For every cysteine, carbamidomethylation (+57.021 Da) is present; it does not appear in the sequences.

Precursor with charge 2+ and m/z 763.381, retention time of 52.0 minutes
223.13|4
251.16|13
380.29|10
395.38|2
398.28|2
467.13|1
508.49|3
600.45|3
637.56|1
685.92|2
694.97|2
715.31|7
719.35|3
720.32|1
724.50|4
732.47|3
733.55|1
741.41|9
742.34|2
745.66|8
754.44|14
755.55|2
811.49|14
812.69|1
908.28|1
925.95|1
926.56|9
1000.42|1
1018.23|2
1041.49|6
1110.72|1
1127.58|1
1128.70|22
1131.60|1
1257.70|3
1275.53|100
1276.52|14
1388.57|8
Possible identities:
* HIFSDDSSELTIR[+6.0201] (confidence 99%)
Modified residues: a heavy SILAC label on R13; Elemental formula: C59[13C]6H102N18O24; Matched intensity: 82%; Cleavages seen: 8 of 12; From protein: Neural cell adhesion molecule 1 (Ncam1, P13595); Protein's organism: Mus musculus; Measured neutral mass: 1524.747 Da; Residues the ladder does not order: H1-I2, S8-E9, T11-R13
Assignments: [(395.38, "y3"), (508.49, "y4"), (724.50, "y6"), (811.49, "y7"), (926.56, "y8"), (1041.49, "y9"), (1128.70, "y10"), (1275.53, "y11"), (251.16, "b2"), (398.28, "b3"), (600.45, "b5"), (715.31, "b6"), (1131.60, "b10"), (1257.70, "y11-H2O"), (380.29, "b3-H2O"), (1000.42, "b9-H2O"), (223.13, "a2"), (754.44, "precursor-H2O^2+"), (812.69, "y7 isotope"), (1276.52, "y11 isotope")]

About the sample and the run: The sample under study is from Mus musculus. Recorded for this sample: strain: TtT/GF; material: cultured cells; silac mix: vehicle (light) and TGFβ (heavy); fraction: fraction 4. The protein sample was treated with trypsin for digestion. Acquisition instrument: LTQ Orbitrap. Fragment tolerance: 0.5 m/z.